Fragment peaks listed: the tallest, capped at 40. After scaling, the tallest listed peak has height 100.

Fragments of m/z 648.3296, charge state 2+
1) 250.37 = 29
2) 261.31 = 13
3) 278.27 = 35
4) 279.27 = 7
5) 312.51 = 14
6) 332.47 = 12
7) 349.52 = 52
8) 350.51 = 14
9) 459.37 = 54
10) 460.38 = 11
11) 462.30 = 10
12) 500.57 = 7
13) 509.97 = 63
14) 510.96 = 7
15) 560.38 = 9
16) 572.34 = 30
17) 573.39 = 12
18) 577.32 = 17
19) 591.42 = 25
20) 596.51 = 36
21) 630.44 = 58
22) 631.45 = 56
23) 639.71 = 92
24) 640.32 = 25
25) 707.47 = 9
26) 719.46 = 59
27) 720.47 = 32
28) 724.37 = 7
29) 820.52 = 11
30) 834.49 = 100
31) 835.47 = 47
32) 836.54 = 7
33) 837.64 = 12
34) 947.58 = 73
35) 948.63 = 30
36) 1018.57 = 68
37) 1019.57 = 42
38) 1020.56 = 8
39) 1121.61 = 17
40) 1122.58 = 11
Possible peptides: {"NYALDFLFHR": "99%"}
Modified residues: none; Formula: C62H86N16O15; Monoisotopic mass: 1294.6459 Da; Precursor mass error: -0.9 ppm; Matched intensity: 70%; Bond coverage: 8 of 9; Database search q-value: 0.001; Source protein: Nitrate transport protein NrtD (nrtD, P73449); Location: 261-270; Organism: Synechocystis sp.; Measured neutral mass: 1294.645 Da; Order not shown by the fragments: F8-H9
Fragment matches:
- 459.37: y3
- 572.34: y4
- 719.46: y5
- 834.49: y6
- 947.58: y7
- 1018.57: y8
- 509.97: y8^2+
- 591.42: y9^2+
- 278.27: b2
- 462.30: b4
- 577.32: b5
- 724.37: b6
- 1121.61: b9
- 560.38: b5-NH3
- 820.52: b7-NH3
- 639.71: prec-H2O^2+
- 460.38: y3 M+1
- 573.39: y4 M+1
- 720.47: y5 M+1
- 835.47: y6 M+1
- 948.63: y7 M+1
- 1019.57: y8 M+1
- 1122.58: b9 M+1

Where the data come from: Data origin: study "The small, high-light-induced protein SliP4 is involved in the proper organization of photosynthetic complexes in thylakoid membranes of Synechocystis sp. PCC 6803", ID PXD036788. Derived from Synechocystis sp. PCC 6803. Cleavage enzyme: trypsin. The instrument was LTQ Orbitrap Velos. Fragment masses are of low resolution, good to about 0.5 m/z.